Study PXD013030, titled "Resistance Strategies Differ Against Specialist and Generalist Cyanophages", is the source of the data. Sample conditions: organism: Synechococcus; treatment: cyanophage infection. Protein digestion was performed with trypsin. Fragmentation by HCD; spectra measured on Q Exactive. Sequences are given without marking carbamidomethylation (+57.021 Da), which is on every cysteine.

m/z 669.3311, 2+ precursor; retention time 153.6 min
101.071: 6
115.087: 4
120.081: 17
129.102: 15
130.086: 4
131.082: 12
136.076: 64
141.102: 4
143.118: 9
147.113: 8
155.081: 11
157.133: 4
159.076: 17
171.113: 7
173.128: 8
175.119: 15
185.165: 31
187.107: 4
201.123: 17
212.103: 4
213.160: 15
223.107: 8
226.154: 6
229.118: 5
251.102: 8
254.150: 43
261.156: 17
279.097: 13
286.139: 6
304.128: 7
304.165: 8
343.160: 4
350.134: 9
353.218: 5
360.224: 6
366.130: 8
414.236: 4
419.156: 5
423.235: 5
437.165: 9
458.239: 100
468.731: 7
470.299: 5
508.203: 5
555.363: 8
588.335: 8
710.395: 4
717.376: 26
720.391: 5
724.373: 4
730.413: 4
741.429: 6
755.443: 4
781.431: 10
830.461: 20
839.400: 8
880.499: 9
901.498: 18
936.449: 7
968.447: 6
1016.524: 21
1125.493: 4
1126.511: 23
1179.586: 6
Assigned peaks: y1 = 147.11, y2 = 261.16, y3 = 360.22, y5 = 588.34, y6 = 717.38, y7 = 830.46, y8 = 901.50, y9 = 1016.52, y10 = 1179.59, b2 = 159.08, b4 = 437.17, b5 = 508.20, y1-H2O = 129.10, y1-NH3 = 130.09, b3-H2O = 304.13, b4-H2O = 419.16, a2 = 131.08, internal YDA = 350.13, internal SYD = 366.13, immonium Y = 136.08
Candidates: {"ASYDAIES[Formyl]LVNK": "90%"}
Calculated monoisotopic mass: 1336.6511 Da
Matched intensity: 37%
Cleavages seen: 9 of 11